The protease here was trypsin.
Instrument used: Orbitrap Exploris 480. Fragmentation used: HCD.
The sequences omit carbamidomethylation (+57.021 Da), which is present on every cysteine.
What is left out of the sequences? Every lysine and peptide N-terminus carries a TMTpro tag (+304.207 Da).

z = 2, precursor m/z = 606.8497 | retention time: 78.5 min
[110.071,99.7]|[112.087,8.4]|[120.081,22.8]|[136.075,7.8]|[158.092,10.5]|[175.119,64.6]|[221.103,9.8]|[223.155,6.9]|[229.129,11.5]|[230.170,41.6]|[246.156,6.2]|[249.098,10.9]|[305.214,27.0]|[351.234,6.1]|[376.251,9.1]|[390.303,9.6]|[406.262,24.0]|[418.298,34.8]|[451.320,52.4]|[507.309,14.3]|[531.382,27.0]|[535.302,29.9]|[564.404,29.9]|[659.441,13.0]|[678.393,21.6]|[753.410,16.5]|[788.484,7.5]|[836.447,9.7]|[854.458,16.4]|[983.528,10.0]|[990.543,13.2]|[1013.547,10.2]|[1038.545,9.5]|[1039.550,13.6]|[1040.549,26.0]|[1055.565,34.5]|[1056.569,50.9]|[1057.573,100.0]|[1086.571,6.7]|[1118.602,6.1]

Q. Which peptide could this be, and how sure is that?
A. TEAFTIAR (very strong, 99%)

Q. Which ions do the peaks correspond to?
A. 112.087 [imm(R-NH3)], 120.081 [imm(F)], 158.092 [y1-NH3], 175.119 [y1], 229.129 [y2-NH3], 246.156 [y2], 305.214 [tag ion], 406.262 [b1], 507.309 [a2], 535.302 [b2], 678.393 [y6], 753.410 [b4], 836.447 [b5-H2O], 854.458 [b5]

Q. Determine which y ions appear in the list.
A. y1, y2 and y6.